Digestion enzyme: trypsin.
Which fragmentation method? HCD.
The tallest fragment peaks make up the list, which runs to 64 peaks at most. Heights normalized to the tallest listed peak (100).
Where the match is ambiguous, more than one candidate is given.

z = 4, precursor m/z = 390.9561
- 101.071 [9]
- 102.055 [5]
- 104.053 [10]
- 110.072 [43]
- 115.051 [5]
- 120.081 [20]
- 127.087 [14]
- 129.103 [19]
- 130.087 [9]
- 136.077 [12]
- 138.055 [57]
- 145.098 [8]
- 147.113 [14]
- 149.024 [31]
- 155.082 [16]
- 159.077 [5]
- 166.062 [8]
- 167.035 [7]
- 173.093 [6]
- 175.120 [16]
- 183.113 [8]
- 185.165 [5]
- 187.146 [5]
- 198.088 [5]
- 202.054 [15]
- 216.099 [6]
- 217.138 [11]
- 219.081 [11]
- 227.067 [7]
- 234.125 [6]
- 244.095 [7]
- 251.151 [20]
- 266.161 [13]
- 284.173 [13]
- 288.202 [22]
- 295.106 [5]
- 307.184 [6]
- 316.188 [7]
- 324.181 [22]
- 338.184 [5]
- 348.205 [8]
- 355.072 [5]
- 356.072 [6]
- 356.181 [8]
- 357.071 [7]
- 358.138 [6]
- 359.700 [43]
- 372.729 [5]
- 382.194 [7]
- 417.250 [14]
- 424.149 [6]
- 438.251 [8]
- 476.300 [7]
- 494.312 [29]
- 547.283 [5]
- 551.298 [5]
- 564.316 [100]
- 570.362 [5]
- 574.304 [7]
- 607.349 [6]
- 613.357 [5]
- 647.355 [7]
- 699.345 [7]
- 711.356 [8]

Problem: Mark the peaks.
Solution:
y1 +K 147.113
y2 +H 284.173
y4 +PL 494.312
y5²⁺ +H 316.188
y6²⁺ +L 372.729
y7²⁺ +M 438.251
b2 +QD 244.095
b4 +GG 358.138
y1-H2O 129.103
y1-NH3 130.087
y2-H2O 266.161
y4-H2O 476.300
b2-NH3 227.067
b13-NH3²⁺ 699.345
a1 101.071
a2 216.099
internal-LHP 348.205
internal-MLH 382.194
immonium M 104.053
immonium H 110.072

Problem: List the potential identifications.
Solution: QDGGTNLMLHPLHK (very high)

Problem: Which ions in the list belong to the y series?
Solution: y1, y2, y4, y5, y6 and y7.